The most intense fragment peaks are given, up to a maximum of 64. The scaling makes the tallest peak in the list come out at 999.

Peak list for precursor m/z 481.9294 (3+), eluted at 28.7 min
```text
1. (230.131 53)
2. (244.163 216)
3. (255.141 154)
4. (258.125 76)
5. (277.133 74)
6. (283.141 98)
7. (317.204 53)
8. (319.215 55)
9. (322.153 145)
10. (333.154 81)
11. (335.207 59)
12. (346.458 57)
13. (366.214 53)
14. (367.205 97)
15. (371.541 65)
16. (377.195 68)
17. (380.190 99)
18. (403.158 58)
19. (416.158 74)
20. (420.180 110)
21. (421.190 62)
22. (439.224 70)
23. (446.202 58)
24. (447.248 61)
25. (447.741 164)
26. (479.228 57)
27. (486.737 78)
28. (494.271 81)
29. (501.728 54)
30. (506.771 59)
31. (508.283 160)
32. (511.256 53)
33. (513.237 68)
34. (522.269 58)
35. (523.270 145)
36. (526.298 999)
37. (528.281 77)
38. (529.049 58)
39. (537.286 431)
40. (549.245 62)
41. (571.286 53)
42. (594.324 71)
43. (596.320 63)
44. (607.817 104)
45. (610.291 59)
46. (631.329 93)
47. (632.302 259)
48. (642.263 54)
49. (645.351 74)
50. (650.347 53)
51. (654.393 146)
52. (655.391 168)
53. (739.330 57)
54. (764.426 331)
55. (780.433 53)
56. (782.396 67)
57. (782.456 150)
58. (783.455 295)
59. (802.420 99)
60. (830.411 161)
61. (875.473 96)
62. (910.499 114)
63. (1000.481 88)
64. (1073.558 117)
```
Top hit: LAWYQQKPGGAPK
Probability correct: 0.70
Close rivals: IAWYQQKPGGAPK [0.25]
Labelled peaks (best match):
244.16 y2
526.30 y6
654.39 y7
782.46 y8
910.50 y9
1073.56 y10
537.29 y10++
255.14 y6-NH3++
447.25 y9-NH3++
380.19 internal PGGAP
549.25 internal AWYQ

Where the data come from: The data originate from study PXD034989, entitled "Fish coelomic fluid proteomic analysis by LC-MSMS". The digesting enzyme was trypsin. MS used: timsTOF Pro.